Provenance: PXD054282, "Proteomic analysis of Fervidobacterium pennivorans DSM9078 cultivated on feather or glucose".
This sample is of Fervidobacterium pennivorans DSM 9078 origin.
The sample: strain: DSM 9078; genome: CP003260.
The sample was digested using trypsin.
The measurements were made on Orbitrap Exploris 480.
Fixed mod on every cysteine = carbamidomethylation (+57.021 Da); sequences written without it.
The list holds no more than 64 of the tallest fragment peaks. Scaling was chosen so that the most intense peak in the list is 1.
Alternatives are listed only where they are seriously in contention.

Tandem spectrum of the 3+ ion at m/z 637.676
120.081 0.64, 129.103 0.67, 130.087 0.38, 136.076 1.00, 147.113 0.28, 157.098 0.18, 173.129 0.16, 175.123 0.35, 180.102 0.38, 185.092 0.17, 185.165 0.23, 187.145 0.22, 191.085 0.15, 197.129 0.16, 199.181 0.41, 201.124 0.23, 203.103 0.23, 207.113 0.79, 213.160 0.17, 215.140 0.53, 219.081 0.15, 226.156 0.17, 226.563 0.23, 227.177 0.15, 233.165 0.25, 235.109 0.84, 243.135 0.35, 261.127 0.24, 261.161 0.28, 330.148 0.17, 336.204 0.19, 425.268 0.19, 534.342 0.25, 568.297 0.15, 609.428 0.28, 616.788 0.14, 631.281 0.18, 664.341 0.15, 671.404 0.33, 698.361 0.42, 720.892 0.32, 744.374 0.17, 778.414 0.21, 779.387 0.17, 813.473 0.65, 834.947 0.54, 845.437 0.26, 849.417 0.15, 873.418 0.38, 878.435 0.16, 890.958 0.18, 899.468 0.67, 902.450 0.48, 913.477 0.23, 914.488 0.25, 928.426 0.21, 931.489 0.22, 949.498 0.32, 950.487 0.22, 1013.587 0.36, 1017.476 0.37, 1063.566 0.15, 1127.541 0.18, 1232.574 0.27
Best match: IELDGRDEQAIHFLVR
Assignment confidence: 99%
PTMs: none; Chemical formula: C84H135N25O26; Bond coverage: 7 of 15; Residues whose order the peaks leave open: G5-A10, F13-R16
Fragment ions:
  120.081 immonium F
  215.140 a2
  243.135 b2
  336.204 y5++
  534.342 y4
  671.404 y5
  720.892 y12++
  778.414 y13++
  834.947 y14++
  890.958 y15-NH3++
  899.468 y15++
  1127.541 b10
Likely also present: AYILSMSQDGFGTDHIR/3 at m/z 637.64, with b2 235.109, y6 698.361, y8 902.450, y9 1017.476, y11 1232.574